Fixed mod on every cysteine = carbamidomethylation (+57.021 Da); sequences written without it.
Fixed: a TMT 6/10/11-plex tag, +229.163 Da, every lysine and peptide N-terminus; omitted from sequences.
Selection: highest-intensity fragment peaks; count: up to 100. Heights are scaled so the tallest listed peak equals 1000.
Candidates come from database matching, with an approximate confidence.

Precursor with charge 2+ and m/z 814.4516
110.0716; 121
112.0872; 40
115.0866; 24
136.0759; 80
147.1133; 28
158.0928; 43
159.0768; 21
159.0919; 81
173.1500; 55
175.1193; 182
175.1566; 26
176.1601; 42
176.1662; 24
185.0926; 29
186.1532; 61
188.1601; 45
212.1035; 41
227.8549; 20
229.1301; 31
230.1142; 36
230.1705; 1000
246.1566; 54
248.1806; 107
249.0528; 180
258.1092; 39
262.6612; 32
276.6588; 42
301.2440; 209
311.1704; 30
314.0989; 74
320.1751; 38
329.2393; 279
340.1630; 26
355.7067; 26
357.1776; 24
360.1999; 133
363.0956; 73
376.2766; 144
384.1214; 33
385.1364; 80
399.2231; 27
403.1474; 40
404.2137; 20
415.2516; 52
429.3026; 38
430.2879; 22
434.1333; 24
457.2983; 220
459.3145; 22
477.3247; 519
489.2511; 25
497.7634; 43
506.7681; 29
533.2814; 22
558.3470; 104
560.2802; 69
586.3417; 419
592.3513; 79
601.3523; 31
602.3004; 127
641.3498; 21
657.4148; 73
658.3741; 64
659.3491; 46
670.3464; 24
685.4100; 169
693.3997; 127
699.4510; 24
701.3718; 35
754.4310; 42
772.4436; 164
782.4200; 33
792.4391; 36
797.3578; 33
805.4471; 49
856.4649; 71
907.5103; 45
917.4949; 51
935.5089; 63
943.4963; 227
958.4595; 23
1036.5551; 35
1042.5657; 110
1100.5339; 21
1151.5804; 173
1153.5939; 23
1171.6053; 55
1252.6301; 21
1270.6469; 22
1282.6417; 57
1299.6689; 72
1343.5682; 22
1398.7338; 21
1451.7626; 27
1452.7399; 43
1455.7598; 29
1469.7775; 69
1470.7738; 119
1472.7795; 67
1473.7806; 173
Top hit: VQEVSYTDTK (prob. 99%)
Formula: C66[13C]8H120N14[15N]2O24
Precursor error: +1.0 ppm
Share of listed intensity explained: 59%
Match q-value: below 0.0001
Neutral mass: 1626.889 Da
Order not fixed by the main ion series: none
Ion assignments: 376.2766 -> y_1, 477.3247 -> y_2, 592.3513 -> y_3, 693.3997 -> y_4, 856.4649 -> y_5, 943.4963 -> y_6, 1042.5657 -> y_7, 1171.6053 -> y_8, 1299.6689 -> y_9, 329.2393 -> b_1, 457.2983 -> b_2, 586.3417 -> b_3, 685.4100 -> b_4, 772.4436 -> b_5, 935.5089 -> b_6, 1036.5551 -> b_7, 1151.5804 -> b_8, 1252.6301 -> b_9, 459.3145 -> y_2-H2O, 1153.5939 -> y_8-H2O, 1282.6417 -> y_9-NH3, 754.4310 -> b_5-H2O, 917.4949 -> b_6-H2O, 301.2440 -> a_1, 429.3026 -> a_2, 558.3470 -> a_3, 657.4148 -> a_4, 907.5103 -> a_6, 805.4471 -> precursor-H2O^2, 230.1142 -> QE-CO internal, 258.1092 -> QE internal, 357.1776 -> QEV internal, 136.0759 -> immonium Y, 230.1705 -> cleaved tag

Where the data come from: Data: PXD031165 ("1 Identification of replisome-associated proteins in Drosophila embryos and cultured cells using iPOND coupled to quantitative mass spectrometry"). Sample source (organism): Drosophila melanogaster. Recorded for this sample: extract: iPOND streptavidin pull-down of EdU-labelled nascent chromatin; multiplexed conditions: EdU pulse and thymidine chase replicates. The sample was digested using trypsin. These are HCD spectra.